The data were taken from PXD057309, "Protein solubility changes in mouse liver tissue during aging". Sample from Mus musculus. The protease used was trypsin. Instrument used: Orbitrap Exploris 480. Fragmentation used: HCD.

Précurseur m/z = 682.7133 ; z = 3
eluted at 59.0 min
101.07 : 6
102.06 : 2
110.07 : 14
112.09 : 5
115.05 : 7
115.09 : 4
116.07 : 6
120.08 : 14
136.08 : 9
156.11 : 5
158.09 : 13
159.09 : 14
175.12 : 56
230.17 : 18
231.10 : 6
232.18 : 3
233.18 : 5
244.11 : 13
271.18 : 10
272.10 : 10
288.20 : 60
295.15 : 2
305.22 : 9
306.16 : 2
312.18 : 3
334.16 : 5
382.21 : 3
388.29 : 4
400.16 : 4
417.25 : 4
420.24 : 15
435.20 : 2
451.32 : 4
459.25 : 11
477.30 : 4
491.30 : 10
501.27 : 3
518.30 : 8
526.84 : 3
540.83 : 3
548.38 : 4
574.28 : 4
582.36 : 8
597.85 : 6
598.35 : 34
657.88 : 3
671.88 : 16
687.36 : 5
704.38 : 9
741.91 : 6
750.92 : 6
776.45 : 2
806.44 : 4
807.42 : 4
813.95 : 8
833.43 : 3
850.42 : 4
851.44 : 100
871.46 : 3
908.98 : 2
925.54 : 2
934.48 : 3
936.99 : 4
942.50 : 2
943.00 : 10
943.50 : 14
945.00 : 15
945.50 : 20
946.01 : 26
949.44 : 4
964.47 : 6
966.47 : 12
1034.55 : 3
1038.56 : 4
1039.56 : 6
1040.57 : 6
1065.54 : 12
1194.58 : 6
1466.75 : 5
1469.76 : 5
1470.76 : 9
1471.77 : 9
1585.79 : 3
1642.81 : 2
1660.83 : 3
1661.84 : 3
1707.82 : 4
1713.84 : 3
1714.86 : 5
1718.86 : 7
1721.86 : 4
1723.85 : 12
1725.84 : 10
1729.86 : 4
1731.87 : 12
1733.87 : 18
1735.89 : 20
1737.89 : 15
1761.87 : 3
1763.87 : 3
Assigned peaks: y1+ +R at 175.12, y2+ +L at 288.20, y3+ +E at 417.25, y4+ +T at 518.30, y5+ +W at 704.38, y6+ +F at 851.44, y7+ +D at 966.47, y8+ +V at 1065.54, y9+ +E at 1194.58, y10++ +K(+304.21) at 813.95, b1+ +(+304.21)-D at 420.24, b3++ +K(+304.21)E at 491.30, b4++ +V at 540.83, b5++ +D at 598.35, b6++ +F at 671.88, y1-NH3+ at 158.09, y2-NH3+ at 271.18, y4-NH3+ at 501.27, y6-H2O+ at 833.43, y7-NH3+ at 949.44, b8-H2O++ at 806.44, b9-NH3++ at 871.46, TE internal at 231.10, FW-CO internal at 306.16, FW internal at 334.16, FWT internal at 435.20, K(+304.21)EVD internal at 776.45, imm(E) at 102.06, imm(R-NH3) at 112.09, imm(F) at 120.08, imm(W) at 159.09, whole tag at 305.22
Matches:
1) (+304.21)-DK(+304.21)EVDFWTELR (almost certain)
Mods: a TMTpro tag on the N-terminus and a TMTpro tag on K2; Formula: C81[13C]14H146N18[15N]4O27; Monoisotopic mass: 2045.1079 Da; Error: +5.0 ppm; Protein match: Liver carboxylesterase 1 (Ces1, Q8VCC2); Position in protein: 539-549; Organism: Mus musculus